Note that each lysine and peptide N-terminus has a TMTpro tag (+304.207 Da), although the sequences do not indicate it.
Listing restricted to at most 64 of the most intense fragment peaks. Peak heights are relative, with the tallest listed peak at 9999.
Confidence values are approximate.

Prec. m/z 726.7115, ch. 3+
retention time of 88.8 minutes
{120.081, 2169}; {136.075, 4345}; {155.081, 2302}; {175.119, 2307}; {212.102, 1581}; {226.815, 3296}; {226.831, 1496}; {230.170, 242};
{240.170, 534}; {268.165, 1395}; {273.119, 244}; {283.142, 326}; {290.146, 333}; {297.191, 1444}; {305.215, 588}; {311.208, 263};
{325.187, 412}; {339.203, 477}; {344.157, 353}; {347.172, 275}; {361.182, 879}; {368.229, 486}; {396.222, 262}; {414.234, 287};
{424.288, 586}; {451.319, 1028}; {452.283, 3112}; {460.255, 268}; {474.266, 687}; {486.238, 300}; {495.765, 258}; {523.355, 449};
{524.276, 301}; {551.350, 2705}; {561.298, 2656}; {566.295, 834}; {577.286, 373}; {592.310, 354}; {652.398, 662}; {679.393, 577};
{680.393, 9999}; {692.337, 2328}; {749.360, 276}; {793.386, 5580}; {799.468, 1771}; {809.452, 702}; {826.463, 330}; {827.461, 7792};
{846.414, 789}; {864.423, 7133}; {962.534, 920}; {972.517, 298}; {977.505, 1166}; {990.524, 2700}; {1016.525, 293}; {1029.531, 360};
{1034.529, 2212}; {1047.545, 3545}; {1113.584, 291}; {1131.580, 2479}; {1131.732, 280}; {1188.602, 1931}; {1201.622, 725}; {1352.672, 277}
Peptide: FVEFYGPGLATMSLADR (confidence 99%)
Mods: only the fixed ones | Molecular formula: C94[13C]7H153N21[15N]2O28S | Monoisotopic mass: 2177.1152 Da | Protein: Aconitate hydratase (acnA, Q6MIH9) | Measured neutral mass: 2177.113 Da | Residues whose order the peaks leave open: none
Fragment matches:
680.393 → b(3)
827.461 → b(4)
864.423 → y(8)
793.386 → y(7)
136.075 → immonium Y
1047.545 → b(6)
452.283 → b(1)
551.350 → b(2)
990.524 → b(5)
561.298 → y(5)
1131.580 → y(11)
692.337 → y(6)
175.119 → y(1)
155.081 → GP internal
1034.529 → y(10)
120.081 → immonium F
1188.602 → y(12)
799.468 → a(4)
212.102 → GPG internal
268.165 → PGL internal
977.505 → y(9)
962.534 → a(5)
361.182 → y(3)
566.295 → y(11)^2+
846.414 → y(8)-18
1201.622 → b(8)
809.452 → b(4)-18
474.266 → y(4)
652.398 → a(3)
305.215 → cleaved tag
424.288 → a(1)
339.203 → PGLA internal
523.355 → a(2)
325.187 → GPGL internal
1029.531 → b(6)-18
344.157 → y(3)-17
290.146 → y(2)
972.517 → b(5)-18
1016.525 → y(10)-18
273.119 → y(2)-17

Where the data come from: Sample source (organism): Bdellovibrio bacteriovorus HD100. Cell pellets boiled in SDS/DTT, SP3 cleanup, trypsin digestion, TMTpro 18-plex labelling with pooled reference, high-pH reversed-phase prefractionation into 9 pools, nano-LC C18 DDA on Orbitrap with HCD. Sample conditions: strain: HD100 and K-12 MG1655; material: cell pellet; genotype: wild type; medium: Ca/HEPES buffer. Digestion protease: trypsin. Source instrument: Orbitrap Fusion Lumos.